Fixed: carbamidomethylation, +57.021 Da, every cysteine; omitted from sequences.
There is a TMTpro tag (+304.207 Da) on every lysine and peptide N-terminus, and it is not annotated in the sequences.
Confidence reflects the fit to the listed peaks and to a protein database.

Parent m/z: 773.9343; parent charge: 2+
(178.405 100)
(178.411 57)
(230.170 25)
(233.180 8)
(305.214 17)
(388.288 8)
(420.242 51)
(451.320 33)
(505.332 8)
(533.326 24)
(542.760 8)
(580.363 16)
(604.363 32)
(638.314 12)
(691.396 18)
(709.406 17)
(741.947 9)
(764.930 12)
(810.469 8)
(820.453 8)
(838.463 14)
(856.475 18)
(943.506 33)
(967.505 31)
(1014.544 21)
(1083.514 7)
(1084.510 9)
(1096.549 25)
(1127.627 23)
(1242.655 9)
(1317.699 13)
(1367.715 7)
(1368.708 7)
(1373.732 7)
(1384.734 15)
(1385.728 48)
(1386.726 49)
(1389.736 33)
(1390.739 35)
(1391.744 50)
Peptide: DLASFEEK (confident, 99%)
PTMs: only the fixed ones; Calculated monoisotopic mass: 1545.8536 Da; Error: +0.3 ppm; Bonds covered: 7 of 7; Protein: Guanine nucleotide exchange factor DBS (MCF2L, O15068); Residues whose order the peaks leave open: none
Fragment assignments: 305.214 is cleaved tag, 420.242 is b1, 451.320 is y1, 505.332 is a2, 533.326 is b2, 580.363 is y2, 604.363 is b3, 691.396 is b4, 709.406 is y3, 764.930 is parent-H2O^2, 810.469 is a5, 820.453 is b5-H2O, 838.463 is b5, 856.475 is y4, 943.506 is y5, 967.505 is b6, 1014.544 is y6, 1096.549 is b7, 1127.627 is y7

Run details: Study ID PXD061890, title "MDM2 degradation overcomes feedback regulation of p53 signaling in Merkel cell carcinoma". The biological source of the sample is Homo sapiens. The peptides come from proteins digested with trypsin. The instrument was Orbitrap Fusion Lumos, and the fragmentation method was HCD.